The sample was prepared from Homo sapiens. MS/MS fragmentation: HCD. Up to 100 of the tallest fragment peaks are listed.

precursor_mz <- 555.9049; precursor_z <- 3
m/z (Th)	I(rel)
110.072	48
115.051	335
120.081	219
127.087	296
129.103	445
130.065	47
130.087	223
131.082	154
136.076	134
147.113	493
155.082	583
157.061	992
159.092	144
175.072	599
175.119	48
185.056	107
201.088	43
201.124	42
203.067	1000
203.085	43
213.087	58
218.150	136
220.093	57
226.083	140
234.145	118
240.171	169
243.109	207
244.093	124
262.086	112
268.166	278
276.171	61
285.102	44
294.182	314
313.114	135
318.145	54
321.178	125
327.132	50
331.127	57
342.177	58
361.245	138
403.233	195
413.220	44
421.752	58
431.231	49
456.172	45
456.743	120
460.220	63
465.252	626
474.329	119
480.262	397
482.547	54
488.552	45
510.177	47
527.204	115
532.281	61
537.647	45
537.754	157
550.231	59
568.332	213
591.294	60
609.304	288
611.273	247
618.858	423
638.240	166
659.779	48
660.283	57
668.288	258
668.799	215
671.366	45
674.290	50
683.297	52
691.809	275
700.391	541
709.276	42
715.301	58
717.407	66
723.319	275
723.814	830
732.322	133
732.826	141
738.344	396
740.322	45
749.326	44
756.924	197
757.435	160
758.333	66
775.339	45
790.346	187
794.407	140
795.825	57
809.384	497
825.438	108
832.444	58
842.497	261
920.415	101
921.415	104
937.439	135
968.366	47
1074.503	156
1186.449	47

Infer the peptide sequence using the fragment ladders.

In neutral form, the 3+ precursor at m/z 555.9049 has a mass of 1664.693 Da.

y-ion series, C-terminus onward, starting at 19.018 (water plus a proton):
y1 147.113: +128.095 = K
y2 294.182: +147.069 = F
y3 480.262: +186.080 = W
y4 609.304: +129.042 = E
y5 738.344: +129.040 = E
y6 809.384: +71.040 = A
y7 937.439: +128.055 = Q
y8 1074.503: +137.064 = H
Step from the final y ion to the whole peptide (MH+): 591.20 = a stretch of undetermined residues

b ladder as read from the N-terminus, with a proton (1.007) as the base:
b2 203.067: +202.060 = a gap that fits A + M, or D + S (order open)
b3 331.127: +128.060 = Q
b? 1186.449: +855.322 = a stretch of undetermined residues
From the end of the b ladder to the whole peptide (MH+, less water): 461.24 = a stretch of undetermined residues

From b 331.127, y 1074.503 and the neutral mass: 261.08 = a gap that fits C(+57.02) + T, or M(+15.99) + N (order open)

Putting the steps together: {202.060}Q{261.08}HQAEEWFK. This is not a full sequence.

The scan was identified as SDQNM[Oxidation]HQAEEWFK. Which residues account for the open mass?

202.060: SD, 202.059 by calculation
261.08: NM[Oxidation], 261.078 by calculation
Total: 1664.689 Da calculated, 1664.693 Da from the precursor.

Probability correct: 0.99
What each peak is:
- 203.067: b2
- 723.814: y11-NH3^2
- 175.072: a2
- 809.384: y6
- 147.113: y1
- 129.103: y1-H2O
- 480.262: y3
- 738.344: y5
- 294.182: y2
- 609.304: y4
- 723.319: y11-H2O^2
- 668.288: y10^2
- 611.273: y9^2
- 130.087: y1-NH3
- 120.081: immonium F
- 243.109: QN internal
- 537.754: y8^2
- 1074.503: y8
- 159.092: immonium W
- 732.826: y11^2 iso1
- 313.114: b3-H2O
- 937.439: y7
- 732.322: y11^2
- 244.093: DQ internal
- 527.204: QNM[Oxidation]H internal
- 262.086: NM[Oxidation] internal
- 185.056: b2-H2O
- 921.415: y7-NH3 iso1
- 920.415: y7-NH3
- 460.220: y7-H2O^2
- 276.171: y2-H2O
- 591.294: y4-H2O
- 550.231: parent-NH3^3
- 660.283: y10-NH3^2 iso1
- 331.127: b3
- 110.072: immonium H
- 659.779: y10-NH3^2
- 1186.449: b10
- 488.552: y11^3
- 456.172: b8-NH3^2
- 285.102: M[Oxidation]H internal
- 201.088: AE internal